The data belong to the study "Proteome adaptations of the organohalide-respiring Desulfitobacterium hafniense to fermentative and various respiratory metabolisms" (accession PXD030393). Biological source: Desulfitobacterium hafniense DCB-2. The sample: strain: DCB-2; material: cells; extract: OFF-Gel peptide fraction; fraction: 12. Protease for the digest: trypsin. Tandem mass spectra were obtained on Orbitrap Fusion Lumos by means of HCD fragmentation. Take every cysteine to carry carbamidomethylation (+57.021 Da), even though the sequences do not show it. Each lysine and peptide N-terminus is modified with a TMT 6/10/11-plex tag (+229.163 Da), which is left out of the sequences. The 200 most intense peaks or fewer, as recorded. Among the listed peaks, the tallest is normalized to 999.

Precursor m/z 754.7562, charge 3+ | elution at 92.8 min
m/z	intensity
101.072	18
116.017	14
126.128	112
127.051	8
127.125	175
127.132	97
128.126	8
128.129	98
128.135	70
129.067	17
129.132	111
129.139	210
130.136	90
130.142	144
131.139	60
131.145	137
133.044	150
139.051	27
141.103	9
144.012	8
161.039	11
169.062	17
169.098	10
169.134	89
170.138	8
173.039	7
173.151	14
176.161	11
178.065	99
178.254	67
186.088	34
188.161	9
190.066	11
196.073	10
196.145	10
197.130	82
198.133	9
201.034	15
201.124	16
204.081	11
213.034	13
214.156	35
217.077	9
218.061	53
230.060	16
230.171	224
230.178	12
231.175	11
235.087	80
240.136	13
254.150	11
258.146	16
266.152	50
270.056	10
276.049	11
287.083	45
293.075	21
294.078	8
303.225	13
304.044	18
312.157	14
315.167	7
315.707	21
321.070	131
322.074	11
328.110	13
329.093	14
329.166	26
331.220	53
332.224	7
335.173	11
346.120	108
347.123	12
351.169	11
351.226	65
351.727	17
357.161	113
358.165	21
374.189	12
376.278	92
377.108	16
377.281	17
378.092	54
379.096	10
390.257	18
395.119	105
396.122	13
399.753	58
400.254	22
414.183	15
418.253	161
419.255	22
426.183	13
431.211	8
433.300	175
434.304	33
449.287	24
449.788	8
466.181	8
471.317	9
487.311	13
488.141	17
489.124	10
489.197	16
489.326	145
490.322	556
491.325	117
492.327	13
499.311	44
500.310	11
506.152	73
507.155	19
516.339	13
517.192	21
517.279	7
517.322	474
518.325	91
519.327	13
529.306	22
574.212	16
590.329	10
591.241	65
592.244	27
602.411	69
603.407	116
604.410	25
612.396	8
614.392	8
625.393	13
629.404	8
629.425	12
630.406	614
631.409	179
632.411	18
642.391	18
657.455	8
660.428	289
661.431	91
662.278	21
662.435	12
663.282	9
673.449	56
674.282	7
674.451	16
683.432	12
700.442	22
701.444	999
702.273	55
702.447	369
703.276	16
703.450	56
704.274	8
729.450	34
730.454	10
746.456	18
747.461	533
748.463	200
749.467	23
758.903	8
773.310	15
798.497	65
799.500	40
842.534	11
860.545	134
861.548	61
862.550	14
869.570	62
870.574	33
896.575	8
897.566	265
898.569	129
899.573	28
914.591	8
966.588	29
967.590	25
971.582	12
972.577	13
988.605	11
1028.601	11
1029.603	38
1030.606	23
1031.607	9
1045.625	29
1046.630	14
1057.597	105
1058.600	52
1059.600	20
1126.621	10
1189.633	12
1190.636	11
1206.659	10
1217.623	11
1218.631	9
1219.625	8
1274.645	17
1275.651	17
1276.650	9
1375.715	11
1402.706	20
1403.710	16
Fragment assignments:
immonium Q 101.072
reporter 126.128
reporter 127.125
reporter 127.132
reporter 128.126
reporter 128.129
reporter 128.135
reporter 129.132
reporter 129.139
reporter 130.136
reporter 130.142
reporter 131.139
reporter 131.145
immonium C(cam) 133.044
internal AP-CO 141.103
internal AP 169.098
internal PV-CO 169.134
internal PV-CO isotope 170.138
internal GQ 186.088
internal CG-CO 190.066
internal PV 197.130
internal PV isotope 198.133
internal IS 201.124
internal CG 218.061
tag ion 230.171
tag ion isotope 231.175
internal ISG-H2O 240.136
internal ISG 258.146
internal CC-CO 293.075
internal CC-CO isotope 294.078
a1 303.225
internal SGLG 315.167
internal CC 321.070
internal CC isotope 322.074
b1 331.220
b1 isotope 332.224
internal CGQ 346.120
internal CGQ isotope 347.123
internal PVC 357.161
internal PVC isotope 358.165
y1 376.278
y1 isotope 377.281
internal CCG 378.092
internal CCG isotope 379.096
a2 390.257
b2 418.253
b2 isotope 419.255
y2 433.300
y2 isotope 434.304
a3 489.326
y3 490.322
y3 isotope 491.325
y3 2nd isotope 492.327
b3-H2O 499.311
b3-H2O isotope 500.310
internal CCGQ 506.152
internal CCGQ isotope 507.155
internal PVCC 517.192
b3 517.322
b3 isotope 518.325
b3 2nd isotope 519.327
internal PVCCG 574.212
a4 602.411
y4 603.407
y4 isotope 604.410
b4-H2O 612.396
b4 630.406
b4 isotope 631.409
b4 2nd isotope 632.411
y5 660.428
y5 isotope 661.431
y5 2nd isotope 662.435
a5 673.449
a5 isotope 674.451
b5-H2O 683.432
b5 701.444
internal PVCCGQ 702.273
b5 isotope 702.447
internal PVCCGQ isotope 703.276
b5 2nd isotope 703.450
internal PVCCGQ 2nd isotope 704.274
y6-H2O 729.450
y6-H2O isotope 730.454
y6 747.461
y6 isotope 748.463
y6 2nd isotope 749.467
b6 798.497
b6 isotope 799.500
y7-H2O 842.534
y7 860.545
y7 isotope 861.548
y7 2nd isotope 862.550
a7 869.570
a7 isotope 870.574
b7 897.566
b7 isotope 898.569
b7 2nd isotope 899.573
y8-NH3 971.582
y8-NH3 isotope 972.577
y8 988.605
y9-NH3 1028.601
a8 1029.603
a8 isotope 1030.606
a8 2nd isotope 1031.607
y9 1045.625
y9 isotope 1046.630
b8 1057.597
b8 isotope 1058.600
b8 2nd isotope 1059.600
a9 1189.633
a9 isotope 1190.636
b9 1217.623
b9 isotope 1218.631
b9 2nd isotope 1219.625
b10 1274.645
b10 isotope 1275.651
b10 2nd isotope 1276.650
b11 1402.706
b11 isotope 1403.710
Proposed peptides:
- TSVIAPVCCGQISGLGGK, 0.99
PTMs: only the fixed ones
Chemical formula: C91[13C]8H170N24[15N]2O29S2
Mass error: +8.4 ppm
Protein match: 3-dehydroquinate dehydratase (aroQ, B8FQ77)
Taxon: Desulfitobacterium hafniense
Precursor neutral mass: 2261.247 Da
Order not shown by the fragments: none